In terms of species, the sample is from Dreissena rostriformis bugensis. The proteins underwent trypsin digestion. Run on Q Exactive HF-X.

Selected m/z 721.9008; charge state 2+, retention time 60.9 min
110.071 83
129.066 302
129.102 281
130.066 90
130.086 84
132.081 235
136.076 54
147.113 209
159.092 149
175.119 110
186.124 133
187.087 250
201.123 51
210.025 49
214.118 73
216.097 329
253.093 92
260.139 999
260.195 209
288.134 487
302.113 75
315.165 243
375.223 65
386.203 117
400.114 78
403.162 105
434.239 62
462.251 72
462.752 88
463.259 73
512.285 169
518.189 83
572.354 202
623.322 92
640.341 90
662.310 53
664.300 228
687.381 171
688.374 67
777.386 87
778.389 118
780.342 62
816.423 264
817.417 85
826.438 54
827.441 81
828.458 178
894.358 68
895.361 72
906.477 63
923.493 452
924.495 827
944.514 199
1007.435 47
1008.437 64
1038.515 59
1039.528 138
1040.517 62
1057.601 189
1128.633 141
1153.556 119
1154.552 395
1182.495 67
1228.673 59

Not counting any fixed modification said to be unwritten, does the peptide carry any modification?
Yes, list deamidation on N8.

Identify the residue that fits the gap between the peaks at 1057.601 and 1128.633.
It works out to 71.032, which fits alanine (A) (residue mass 71.037).

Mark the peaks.
175.119 (y1), 572.354 (y5), 687.381 (y6), 816.423 (y7), 944.514 (y8), 1057.601 (y9), 1128.633 (y10), 216.097 (b2), 315.165 (b3), 386.203 (b4)

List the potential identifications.
TNVALKEN[+0.9840]GVQLR
How sure: 98%

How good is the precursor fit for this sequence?
Calc. m/z 721.9017, error -1.3 ppm.

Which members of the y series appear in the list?
y1, y5, y6, y7, y8, y9 and y10.

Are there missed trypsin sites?
The sequence shows 1: after K6.